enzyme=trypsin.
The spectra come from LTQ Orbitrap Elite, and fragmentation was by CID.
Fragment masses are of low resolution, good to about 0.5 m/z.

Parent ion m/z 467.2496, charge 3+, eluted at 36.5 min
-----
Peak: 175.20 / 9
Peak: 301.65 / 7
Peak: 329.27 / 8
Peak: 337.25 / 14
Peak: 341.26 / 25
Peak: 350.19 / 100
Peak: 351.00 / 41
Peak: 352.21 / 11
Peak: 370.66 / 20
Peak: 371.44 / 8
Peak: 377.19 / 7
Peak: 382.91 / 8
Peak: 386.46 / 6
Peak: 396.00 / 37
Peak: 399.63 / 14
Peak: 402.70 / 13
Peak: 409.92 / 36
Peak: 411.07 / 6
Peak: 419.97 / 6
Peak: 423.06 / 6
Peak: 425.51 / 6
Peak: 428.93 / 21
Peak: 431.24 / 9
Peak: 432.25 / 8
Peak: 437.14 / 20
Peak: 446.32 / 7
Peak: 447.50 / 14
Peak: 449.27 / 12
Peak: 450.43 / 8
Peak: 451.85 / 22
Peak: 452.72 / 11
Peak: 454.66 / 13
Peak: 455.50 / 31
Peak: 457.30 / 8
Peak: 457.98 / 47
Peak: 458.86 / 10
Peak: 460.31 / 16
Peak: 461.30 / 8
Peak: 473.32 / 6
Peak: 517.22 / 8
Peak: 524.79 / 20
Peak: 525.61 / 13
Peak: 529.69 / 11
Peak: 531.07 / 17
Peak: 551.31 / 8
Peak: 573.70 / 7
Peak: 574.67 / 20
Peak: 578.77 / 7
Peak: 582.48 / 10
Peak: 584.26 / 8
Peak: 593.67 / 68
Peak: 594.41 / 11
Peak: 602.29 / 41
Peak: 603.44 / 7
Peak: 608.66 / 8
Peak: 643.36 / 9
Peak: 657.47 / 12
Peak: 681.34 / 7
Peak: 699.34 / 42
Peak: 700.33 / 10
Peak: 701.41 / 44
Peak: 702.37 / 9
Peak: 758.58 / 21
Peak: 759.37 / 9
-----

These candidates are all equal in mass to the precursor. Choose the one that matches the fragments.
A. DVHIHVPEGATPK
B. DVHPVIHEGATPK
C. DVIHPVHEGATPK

Choice A, DVHIHVPEGATPK. Match counts for b and y ions: 12 for A, 10 for B and 8 for C.

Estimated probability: 98%
Fragment assignments:
y7²⁺ 350.19
y11³⁺ 396.00
y8²⁺ or b7²⁺ 399.63
b8-H2O²⁺ 455.50
y5 473.32
y10²⁺ 524.79
b11²⁺ 578.77
y11²⁺ 593.67
y6 or b5 602.29
y7-H2O 681.34
y7 699.34
y7 isotope 700.33
b6 701.41
b6 isotope 702.37